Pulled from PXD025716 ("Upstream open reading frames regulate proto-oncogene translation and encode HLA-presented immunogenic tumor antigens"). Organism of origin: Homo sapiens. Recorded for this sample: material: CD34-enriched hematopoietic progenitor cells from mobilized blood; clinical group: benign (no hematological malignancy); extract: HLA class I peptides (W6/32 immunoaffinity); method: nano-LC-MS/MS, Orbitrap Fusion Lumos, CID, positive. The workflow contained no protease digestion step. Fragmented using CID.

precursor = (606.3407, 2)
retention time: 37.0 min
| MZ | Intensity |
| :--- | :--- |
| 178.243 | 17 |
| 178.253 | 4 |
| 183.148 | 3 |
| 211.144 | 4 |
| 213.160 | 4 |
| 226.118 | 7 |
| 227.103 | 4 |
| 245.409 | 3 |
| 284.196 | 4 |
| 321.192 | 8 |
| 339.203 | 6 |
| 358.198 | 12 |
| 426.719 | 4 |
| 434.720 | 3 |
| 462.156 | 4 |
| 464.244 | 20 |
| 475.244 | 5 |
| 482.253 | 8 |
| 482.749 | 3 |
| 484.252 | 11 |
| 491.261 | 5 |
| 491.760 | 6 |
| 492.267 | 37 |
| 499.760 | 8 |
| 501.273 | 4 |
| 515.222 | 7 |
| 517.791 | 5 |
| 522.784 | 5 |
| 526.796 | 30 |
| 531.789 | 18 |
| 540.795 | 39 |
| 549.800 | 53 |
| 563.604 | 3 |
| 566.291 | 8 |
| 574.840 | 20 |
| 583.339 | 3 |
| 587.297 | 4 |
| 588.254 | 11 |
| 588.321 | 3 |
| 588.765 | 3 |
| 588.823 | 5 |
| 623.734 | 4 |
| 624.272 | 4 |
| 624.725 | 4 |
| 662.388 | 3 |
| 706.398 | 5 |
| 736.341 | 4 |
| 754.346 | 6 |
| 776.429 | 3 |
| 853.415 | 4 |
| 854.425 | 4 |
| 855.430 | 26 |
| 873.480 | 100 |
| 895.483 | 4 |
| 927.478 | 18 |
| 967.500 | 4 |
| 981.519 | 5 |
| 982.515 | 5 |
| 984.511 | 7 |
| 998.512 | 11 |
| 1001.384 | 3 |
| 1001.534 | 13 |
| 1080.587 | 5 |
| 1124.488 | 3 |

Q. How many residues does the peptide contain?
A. 11 residues in total.

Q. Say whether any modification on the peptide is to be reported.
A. The answer is no.

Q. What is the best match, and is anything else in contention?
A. {"LPQPNRTSSVL": "confident, 99%"}

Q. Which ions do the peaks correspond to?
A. a2 183.148 | b2 211.144 | y2-H2O 213.160 | internal PQ 226.118 | b3-H2O 321.192 | b3 339.203 | b9-H2O++ 482.253 | b9-NH3++ 482.749 | b9++ 491.261 | b9++ isotope 491.760 | y9-H2O++ 492.267 | y9++ 501.273 | b10-H2O++ 531.789 | b10++ 540.795 | y10++ 549.800 | y6 662.388 | b6 706.398 | y7 776.429 | y8 873.480 | b9 981.519 | b9 isotope 982.515 | y9-NH3 984.511 | y9 1001.534 | b10 1080.587